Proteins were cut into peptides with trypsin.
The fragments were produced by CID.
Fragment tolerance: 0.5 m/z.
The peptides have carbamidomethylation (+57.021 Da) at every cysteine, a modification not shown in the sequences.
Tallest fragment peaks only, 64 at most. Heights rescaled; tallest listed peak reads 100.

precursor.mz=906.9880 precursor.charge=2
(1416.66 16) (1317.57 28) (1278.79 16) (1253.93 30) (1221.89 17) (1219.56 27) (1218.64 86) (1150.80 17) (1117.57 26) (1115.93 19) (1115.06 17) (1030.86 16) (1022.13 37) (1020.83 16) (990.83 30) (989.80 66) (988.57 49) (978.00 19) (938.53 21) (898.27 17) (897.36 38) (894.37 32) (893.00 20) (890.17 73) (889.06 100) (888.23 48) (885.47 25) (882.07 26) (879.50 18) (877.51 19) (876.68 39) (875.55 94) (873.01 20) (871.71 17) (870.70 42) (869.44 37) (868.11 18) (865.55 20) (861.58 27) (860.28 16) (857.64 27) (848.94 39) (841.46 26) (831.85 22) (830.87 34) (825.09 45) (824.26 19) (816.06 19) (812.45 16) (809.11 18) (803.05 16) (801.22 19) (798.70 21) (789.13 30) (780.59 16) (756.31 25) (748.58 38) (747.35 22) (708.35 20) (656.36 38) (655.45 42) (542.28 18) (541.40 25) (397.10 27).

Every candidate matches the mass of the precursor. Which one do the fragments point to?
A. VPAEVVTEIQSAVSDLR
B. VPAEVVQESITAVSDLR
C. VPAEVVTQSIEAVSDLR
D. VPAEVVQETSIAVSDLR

The answer is VPAEVVTEIQSAVSDLR, option A. Matched b and y fragment ions: 12 for A, 6 for B, 10 for C and 7 for D.

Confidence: almost certain, 99%
Fragment ions: 875.55 = y8, 1218.64 = y11, 988.57 = y9, 876.68 = y8 iso1, 1317.57 = y12, 397.10 = b4, 857.64 = y16(2+), 1219.56 = y11 iso1, 1117.57 = y10, 747.35 = y7, 938.53 = b9, 809.11 = y15(2+), 1416.66 = y13